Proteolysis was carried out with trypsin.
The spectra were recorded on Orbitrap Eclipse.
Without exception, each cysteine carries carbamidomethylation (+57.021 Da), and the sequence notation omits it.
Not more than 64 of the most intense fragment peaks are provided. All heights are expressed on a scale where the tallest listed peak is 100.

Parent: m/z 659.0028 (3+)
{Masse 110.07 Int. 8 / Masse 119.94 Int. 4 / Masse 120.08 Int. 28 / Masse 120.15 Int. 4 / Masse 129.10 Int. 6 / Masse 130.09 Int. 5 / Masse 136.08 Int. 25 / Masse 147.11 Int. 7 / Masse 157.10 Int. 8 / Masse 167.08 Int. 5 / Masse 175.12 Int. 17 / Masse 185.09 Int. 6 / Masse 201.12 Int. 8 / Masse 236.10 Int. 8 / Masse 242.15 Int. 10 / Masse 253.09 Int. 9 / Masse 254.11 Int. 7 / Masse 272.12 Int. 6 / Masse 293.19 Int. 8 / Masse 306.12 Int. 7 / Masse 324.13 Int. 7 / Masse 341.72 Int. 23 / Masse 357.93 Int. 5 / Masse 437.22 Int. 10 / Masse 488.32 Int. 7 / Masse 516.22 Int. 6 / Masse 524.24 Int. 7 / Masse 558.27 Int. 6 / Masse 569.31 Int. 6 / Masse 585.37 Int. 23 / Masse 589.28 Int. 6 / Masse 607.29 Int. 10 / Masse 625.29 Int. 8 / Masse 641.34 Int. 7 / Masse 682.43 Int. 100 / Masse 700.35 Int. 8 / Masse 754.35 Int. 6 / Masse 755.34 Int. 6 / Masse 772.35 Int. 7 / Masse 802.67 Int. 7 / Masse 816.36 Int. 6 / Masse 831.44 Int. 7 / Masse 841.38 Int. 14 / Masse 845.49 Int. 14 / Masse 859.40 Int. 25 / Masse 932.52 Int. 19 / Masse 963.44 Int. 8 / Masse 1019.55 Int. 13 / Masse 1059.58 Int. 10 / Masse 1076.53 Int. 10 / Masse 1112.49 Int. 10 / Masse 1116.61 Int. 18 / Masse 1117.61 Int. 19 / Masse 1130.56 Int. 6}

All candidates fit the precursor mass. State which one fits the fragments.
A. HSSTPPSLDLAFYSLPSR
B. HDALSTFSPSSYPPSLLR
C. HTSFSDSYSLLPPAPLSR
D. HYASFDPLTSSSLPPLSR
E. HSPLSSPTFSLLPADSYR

Answer: B

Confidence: firm, 99%
Annotated peaks:
682.43 → y6
120.08 → F immonium
136.08 → Y immonium
859.40 → b8
341.72 → y6++
585.37 → y5
932.52 → y8
1117.61 → y10 isotope
1116.61 → y10
175.12 → y1
841.38 → b8-H2O
845.49 → y7
1019.55 → y9
437.22 → b4
1112.49 → b11-H2O
607.29 → b6-H2O
253.09 → b2
110.07 → H immonium
157.10 → int SP-CO
201.12 → int LS
625.29 → b6
293.19 → y5++
524.24 → b5
772.35 → b7
488.32 → y4
324.13 → b3
254.11 → int SPS-H2O
306.12 → b3-H2O
272.12 → int SPS
754.35 → b7-H2O
185.09 → int SP
167.08 → int SP-H2O